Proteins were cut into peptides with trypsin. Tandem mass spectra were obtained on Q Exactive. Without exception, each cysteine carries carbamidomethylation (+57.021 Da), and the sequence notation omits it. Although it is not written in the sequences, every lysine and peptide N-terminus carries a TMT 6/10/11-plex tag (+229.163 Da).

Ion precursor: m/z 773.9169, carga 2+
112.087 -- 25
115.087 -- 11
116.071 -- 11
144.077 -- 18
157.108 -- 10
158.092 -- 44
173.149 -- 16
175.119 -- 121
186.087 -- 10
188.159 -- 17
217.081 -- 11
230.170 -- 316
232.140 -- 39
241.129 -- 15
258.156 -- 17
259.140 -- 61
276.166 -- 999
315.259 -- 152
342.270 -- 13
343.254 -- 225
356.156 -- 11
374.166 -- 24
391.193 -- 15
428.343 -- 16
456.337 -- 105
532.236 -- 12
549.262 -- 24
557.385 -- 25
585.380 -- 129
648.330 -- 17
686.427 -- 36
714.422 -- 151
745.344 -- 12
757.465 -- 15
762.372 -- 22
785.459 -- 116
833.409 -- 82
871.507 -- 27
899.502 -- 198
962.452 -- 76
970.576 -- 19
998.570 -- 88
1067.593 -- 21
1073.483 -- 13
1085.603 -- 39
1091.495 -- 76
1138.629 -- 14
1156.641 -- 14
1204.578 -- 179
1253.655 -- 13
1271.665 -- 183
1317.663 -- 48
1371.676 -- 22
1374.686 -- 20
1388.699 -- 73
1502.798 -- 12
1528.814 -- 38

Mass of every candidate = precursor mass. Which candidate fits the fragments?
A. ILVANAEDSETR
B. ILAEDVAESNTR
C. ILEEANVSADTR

(C)
Matched b and y ions by option: 7 for A, 7 for B and 20 for C.

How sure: very strong, 99%
Matched peaks:
276.166,y2
230.170,intact tag
343.254,b1
899.502,b6
1271.665,b10
1204.578,y11
315.259,a1
714.422,b4
585.380,b3
175.119,y1
785.459,b5
456.337,b2
998.570,b7
833.409,y8
1091.495,y10
962.452,y9
259.140,y2-NH3
158.092,y1-NH3
1085.603,b8
686.427,a4
871.507,a6
112.087,R-NH3 immonium
557.385,a3
549.262,y5
374.166,y3-NH3
762.372,y7
1067.593,b8-H2O
970.576,a7
648.330,y6
258.156,y2-H2O
428.343,a2
757.465,a5
391.193,y3
1138.629,b9-H2O
1156.641,b9
1073.483,y10-H2O
1253.655,b10-H2O
532.236,y5-NH3
745.344,y7-NH3
217.081,internal DT
186.087,internal AN
157.108,y1-H2O